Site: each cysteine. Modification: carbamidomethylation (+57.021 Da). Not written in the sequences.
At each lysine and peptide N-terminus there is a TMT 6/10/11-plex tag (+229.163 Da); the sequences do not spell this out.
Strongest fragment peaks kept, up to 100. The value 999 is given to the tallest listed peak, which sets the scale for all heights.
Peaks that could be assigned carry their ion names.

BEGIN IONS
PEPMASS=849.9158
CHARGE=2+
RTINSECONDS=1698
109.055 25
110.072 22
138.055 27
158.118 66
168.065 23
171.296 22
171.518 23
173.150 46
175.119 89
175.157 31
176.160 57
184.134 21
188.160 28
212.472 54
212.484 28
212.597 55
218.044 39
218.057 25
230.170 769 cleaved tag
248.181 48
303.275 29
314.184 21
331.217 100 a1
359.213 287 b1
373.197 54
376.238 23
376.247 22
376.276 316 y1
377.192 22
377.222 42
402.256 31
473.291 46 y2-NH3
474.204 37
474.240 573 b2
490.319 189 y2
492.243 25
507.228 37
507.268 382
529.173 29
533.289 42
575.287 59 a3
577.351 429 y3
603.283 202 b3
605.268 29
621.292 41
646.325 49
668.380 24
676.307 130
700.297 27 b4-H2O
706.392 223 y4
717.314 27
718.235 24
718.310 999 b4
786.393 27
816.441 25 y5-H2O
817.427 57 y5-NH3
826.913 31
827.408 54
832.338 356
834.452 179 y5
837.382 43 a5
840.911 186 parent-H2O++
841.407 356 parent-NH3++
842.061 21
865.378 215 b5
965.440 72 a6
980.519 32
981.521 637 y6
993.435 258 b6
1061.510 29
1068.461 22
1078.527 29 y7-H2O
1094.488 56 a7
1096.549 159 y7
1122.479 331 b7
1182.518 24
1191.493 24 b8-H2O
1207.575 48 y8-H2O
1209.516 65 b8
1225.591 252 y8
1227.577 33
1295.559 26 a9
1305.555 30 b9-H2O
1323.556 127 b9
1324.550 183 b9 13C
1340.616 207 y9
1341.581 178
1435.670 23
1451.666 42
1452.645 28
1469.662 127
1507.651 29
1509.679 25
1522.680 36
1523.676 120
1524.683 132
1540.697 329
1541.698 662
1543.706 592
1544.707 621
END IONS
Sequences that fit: {"EDEDFQESNK": 0.99}
Modified residues: only the fixed ones
Error: +1.2 ppm
Matched intensity: 59%
Taxon: Mus musculus
Neutral mass: 1697.817 Da
Order not fixed by the main ion series: none

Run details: Species sampled: Mus musculus. Recorded for this sample: strain: NOD; fraction: HiRIEF fraction 01. Enzyme used for proteolysis: trypsin. Measured on Q Exactive HF (HCD).